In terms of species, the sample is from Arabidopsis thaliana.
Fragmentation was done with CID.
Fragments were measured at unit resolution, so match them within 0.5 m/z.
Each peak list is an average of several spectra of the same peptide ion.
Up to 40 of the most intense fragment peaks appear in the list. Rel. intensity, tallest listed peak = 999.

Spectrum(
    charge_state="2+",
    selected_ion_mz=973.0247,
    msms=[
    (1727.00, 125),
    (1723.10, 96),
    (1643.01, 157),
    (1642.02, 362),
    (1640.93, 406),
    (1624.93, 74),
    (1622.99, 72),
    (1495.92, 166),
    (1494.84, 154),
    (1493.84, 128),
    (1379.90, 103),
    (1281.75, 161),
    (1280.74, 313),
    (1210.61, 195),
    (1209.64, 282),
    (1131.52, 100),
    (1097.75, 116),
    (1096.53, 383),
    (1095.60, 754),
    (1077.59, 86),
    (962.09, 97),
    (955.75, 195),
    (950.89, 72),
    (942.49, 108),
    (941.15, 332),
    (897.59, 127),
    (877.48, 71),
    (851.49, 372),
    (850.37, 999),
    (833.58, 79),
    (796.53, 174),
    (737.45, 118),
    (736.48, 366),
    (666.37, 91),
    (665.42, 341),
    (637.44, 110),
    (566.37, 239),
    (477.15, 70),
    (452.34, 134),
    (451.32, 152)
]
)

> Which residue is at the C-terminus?
Residue: lysine (K).

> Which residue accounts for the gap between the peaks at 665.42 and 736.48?
The spacing of 71.06 matches alanine (A), whose residue mass is 71.04.

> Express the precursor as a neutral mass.
M = (m/z − 1.00728) × 2 = 1944.035 Da.

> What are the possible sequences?
[iTRAQ8plex]-FNVANPTTGC[Carbamidomethyl]QK[iTRAQ8plex]
Probability: 99%

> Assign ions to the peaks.
- y1, 451.32
- y4, 796.53
- y5, 897.59
- y7, 1095.60
- y8, 1209.64
- y9, 1280.74
- y10, 1379.90
- y11, 1493.84
- b1, 452.34
- b2, 566.37
- b3, 665.42
- b4, 736.48
- b5, 850.37
- b11, 1494.84
- y7-H2O, 1077.59
- b5-NH3, 833.58
- a3, 637.44
- b3 iso1, 666.37
- b4 iso1, 737.45
- b5 iso1, 851.49
- y7 iso1, 1096.53
- y8 iso1, 1210.61
- y9 iso1, 1281.75
- b11 iso1, 1495.92

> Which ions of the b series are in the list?
b1, b2, b3, b4, b5 and b11.

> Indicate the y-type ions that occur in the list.
y1, y4, y5, y7, y8, y9, y10 and y11.